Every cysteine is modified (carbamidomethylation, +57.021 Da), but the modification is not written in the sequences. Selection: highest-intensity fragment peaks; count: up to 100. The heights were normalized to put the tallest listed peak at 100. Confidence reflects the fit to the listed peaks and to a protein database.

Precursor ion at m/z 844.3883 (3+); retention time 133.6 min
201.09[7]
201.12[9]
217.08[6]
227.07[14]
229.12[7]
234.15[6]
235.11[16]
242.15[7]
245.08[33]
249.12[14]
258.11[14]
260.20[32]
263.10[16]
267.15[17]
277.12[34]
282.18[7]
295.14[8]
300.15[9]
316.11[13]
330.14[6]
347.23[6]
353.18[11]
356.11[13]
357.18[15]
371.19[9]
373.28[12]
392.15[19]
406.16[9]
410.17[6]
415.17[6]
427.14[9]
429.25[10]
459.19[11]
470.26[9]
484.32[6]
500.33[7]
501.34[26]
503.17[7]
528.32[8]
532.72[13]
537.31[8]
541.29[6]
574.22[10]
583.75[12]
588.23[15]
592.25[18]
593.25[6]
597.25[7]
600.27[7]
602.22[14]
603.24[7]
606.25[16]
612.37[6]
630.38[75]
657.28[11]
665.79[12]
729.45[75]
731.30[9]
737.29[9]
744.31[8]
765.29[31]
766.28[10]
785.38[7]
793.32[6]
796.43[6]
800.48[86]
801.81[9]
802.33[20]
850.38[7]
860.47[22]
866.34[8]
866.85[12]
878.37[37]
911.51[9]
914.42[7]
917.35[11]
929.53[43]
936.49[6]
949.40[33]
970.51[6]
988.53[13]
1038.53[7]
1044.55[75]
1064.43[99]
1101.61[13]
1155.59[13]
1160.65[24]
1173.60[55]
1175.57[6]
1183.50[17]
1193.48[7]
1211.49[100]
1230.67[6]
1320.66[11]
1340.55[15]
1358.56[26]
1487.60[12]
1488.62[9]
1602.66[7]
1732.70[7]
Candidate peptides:
- FDSDHYLADFFEDEAVEQILK, probability 0.99
Theoretical neutral mass: 2530.1540 Da | Mass error: -4.3 ppm | Cleavages seen: 16 of 20 | From protein: Protein SHQ1 homolog (Shq1, G3GS48) | Organism: Cricetulus griseus | Observed mass: 2530.143 Da
Labelled peaks:
201.09,internal EA
201.12,internal VE-CO
217.08,internal ED-CO
227.07,internal ED-H2O
229.12,internal VE
235.11,a2
242.15,internal QI
245.08,internal ED
249.12,internal FE-CO
258.11,internal EQ
260.20,y2
263.10,b2
267.15,internal FF-CO
277.12,internal FE
295.14,internal FF
300.15,internal LAD
316.11,internal DEA
353.18,internal EQI-H2O
357.18,internal VEQ
371.19,internal EQI
373.28,y3
392.15,internal FED
410.17,internal DFF
470.26,internal VEQI
501.34,y4
532.72,b9^2+
574.22,a5
597.25,b10-H2O^2+
602.22,b5
606.25,b10^2+
612.37,y5-H2O
630.38,y5
729.45,y6
737.29,a6
744.31,b12^2+
765.29,b6
800.48,y7
866.34,b14^2+
866.85,b14^2+ isotope
878.37,b7
911.51,y8-H2O
929.53,y8
949.40,b8
1044.55,y9
1064.43,b9
1155.59,y10-H2O
1173.60,y10
1183.50,a10
1193.48,b10-H2O
1211.49,b10
1320.66,y11
1340.55,b11-H2O
1358.56,b11
1487.60,b12

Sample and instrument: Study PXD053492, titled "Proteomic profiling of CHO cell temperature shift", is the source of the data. Source species: Cricetulus griseus. Recorded for this sample: strain: CHO-K1 (monoclonal antibody producing); material: cells; medium: SFM-II; treatment: 37 °C (no shift). Digest: trypsin. Mass spectrometer Orbitrap Eclipse, fragmentation HCD.